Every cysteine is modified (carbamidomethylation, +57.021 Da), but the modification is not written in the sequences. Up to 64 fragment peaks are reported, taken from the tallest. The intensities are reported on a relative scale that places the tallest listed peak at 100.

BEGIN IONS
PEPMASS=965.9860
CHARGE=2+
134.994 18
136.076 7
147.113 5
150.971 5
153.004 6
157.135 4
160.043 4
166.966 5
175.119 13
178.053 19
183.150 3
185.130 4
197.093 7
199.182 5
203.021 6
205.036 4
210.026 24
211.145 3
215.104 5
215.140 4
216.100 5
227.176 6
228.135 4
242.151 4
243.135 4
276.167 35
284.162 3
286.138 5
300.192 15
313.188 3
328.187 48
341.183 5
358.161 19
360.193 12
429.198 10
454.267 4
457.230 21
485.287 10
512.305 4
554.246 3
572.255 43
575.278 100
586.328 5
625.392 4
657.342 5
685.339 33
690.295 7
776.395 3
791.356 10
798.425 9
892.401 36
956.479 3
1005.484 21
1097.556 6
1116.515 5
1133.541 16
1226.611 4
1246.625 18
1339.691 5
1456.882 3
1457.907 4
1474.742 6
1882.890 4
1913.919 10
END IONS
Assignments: int AI-CO = 157.135, y1 = 175.119, int AI = 185.130, b2-H2O = 197.093, int IL-CO = 199.182, b2 = 215.104, int IT = 215.140, int IL = 227.176, int LQ = 242.151, int IE = 243.135, y2 = 276.167, a3 = 300.192, b3 = 328.187, int IED = 358.161, int AIED = 429.198, b4 = 457.230, b5-H2O = 554.246, b5 = 572.255, y5 = 575.278, a6 = 657.342, b6 = 685.339, y6 = 690.295, y7 = 791.356, b7 = 798.425, y8 = 892.401, y9 = 1005.484, y10-NH3 = 1116.515, y10 = 1133.541, y11 = 1246.625, y13 = 1474.742
Likeliest peptide: (ac)-TAIEDILQITTDPSDTR (almost certain)
Modifications: acetylation on the N-terminus
Elemental formula: C81H135N21O33
Explained intensity: 71%
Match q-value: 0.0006
Species: Saccharomyces cerevisiae
Order not shown by the fragments: T1-A2, P13-D15

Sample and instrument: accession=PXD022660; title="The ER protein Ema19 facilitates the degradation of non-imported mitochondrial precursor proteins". The study's record names Chlamydomonas reinhardtii and Saccharomyces cerevisiae. Recorded for this sample: material: cell lysate; medium: full medium with 2% glucose; extract: GFP-Trap co-immunoprecipitation, on-bead tryptic digest. Peptides were generated by digestion with trypsin. Measurements were performed with Q Exactive HF as the instrument. Note that fragments of known charge are reported as if singly charged.